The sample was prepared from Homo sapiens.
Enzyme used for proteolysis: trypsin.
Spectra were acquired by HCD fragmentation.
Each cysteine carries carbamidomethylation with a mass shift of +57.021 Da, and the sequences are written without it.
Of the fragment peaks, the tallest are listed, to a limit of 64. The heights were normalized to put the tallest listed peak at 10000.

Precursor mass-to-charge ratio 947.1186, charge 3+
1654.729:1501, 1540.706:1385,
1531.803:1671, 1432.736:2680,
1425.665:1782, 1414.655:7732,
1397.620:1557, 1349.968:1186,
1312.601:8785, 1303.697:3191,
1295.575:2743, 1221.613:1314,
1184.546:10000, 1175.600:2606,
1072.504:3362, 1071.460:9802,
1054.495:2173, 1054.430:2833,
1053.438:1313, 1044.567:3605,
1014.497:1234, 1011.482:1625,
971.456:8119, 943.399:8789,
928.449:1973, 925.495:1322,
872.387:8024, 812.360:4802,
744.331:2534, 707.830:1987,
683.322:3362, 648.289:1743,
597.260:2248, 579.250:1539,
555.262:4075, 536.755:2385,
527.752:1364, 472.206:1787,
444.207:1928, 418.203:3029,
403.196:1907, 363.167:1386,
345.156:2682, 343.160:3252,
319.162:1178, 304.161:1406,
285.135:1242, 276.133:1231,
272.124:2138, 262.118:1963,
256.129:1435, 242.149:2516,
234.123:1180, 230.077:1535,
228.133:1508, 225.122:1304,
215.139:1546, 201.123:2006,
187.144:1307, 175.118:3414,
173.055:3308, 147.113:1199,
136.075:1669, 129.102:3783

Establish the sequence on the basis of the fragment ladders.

The precursor ion at m/z 947.1186 carries charge 3+, so its neutral mass is 2838.334 Da.

y ions in order from the C-terminus, measured from water plus a proton (19.018):
y1 175.118: +156.100 = R
y2 304.161: +129.043 = E
y3 418.203: +114.042 = N
y4 555.262: +137.059 = H
y5 683.322: +128.060 = Q
y6 812.360: +129.038 = E
y7 943.399: +131.039 = M
y8 1071.460: +128.061 = Q
y9 1184.546: +113.086 = L/I
y10 1312.601: +128.055 = Q
y12 1540.706: +228.105 = possibly D + L/I, or E + V, or M + P, or N + N (order not shown)
MH+ minus the last y ion: 1298.64 = a gap, not read here

b ladder, read from the N-terminal end, beginning with a proton (1.007):
b ion 173.055: +172.048 = possibly D + G (order not shown)
b ion 272.124: +99.069 = V
b ion 597.260: +325.136 = a gap, not read here
b ion 744.331: +147.071 = F
b ion 872.387: +128.056 = Q
b ion 971.456: +99.069 = V
b ion 1072.504: +101.048 = T
b ion 1414.655: +342.151 = a gap, not read here

Between the cleavages of b 1072.504 and y 1540.706, by the precursor mass: 227.14 = possibly A + R, or L/I + N, or Q + V (order not shown)
Between the cleavages of b 1414.655 and y 1540.706, by the precursor mass: 115.01 = D
Between the cleavages of b 1414.655 and y 1312.601, by the precursor mass: 113.09 = L/I

Combined: [gap 172.048]V[gap 325.136]FQVT[gap 227.14]DLQLQMEQHNER. These steps give only the mass of each gap. L is written for L/I.

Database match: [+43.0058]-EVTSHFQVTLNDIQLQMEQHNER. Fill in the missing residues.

172.048: [+43.0058]-E, 172.048 by calculation
325.136: TSH, 325.139 by calculation
227.14: LN, 227.127 by calculation
Its calculated mass is 2838.336 Da, and the precursor gives 2838.334.

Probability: 0.99
Ion assignments: 1184.546 (y9); 1071.460 (y8); 943.399 (y7); 1312.601 (y10); 971.456 (b8); 872.387 (b7); 1414.655 (b12); 812.360 (y6); 555.262 (y4); 175.118 (y1); 683.322 (y5); 1072.504 (b9); 173.055 (b1); 343.160 (int. LND); 418.203 (y3); 1054.430 (y8-NH3); 1295.575 (y10-NH3); 744.331 (b6); 242.149 (int. IQ); 536.755 (b9^2); 597.260 (b5); 1054.495 (b9-H2O); 272.124 (b2); 201.123 (int. VT); 707.830 (b12^2); 444.207 (int. TLND); 472.206 (y7^2); 648.289 (y10-NH3^2); 1397.620 (b12-NH3); 215.139 (int. TL); 579.250 (b5-H2O); 230.077 (int. ND); 228.133 (int. QV); 304.161 (y2); 1540.706 (y12); 527.752 (b9-H2O^2); 1053.438 (y8-H2O); 187.144 (int. TL-CO); 285.135 (int. HF); 1014.497 (b17^2); 276.133 (int. FQ)
Likely co-fragmented peptide: NFTVEKMSAEINEIIR, 2+, precursor 947.50. Ions: 262.118 (b2); 363.167 (b3); 1044.567 (y9); 1175.600 (y10); 1303.697 (y11); 1432.736 (y12); 1531.803 (y13)